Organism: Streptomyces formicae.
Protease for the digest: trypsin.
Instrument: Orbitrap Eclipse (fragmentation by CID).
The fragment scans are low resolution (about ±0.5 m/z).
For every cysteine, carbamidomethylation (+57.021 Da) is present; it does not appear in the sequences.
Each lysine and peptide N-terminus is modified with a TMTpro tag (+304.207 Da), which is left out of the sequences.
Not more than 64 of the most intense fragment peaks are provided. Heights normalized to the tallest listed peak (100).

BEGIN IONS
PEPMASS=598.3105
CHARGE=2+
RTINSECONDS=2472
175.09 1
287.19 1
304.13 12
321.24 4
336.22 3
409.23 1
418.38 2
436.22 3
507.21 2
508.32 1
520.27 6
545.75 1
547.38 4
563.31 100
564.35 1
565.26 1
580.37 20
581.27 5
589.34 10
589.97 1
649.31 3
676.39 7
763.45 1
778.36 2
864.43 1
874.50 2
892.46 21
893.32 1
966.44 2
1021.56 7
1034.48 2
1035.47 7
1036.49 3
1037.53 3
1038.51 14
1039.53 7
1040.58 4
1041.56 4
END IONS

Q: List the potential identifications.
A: LEESEER (confidence 99%)

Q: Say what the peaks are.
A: y2 at 304.13, b1 at 418.38, y4 at 520.27, b2 at 547.38, parent-H2O 2+ at 589.34, y5 at 649.31, b3 at 676.39, b4 at 763.45, y6 at 778.36, b5-H2O at 874.50, b5 at 892.46, b5 13C at 893.32, b6 at 1021.56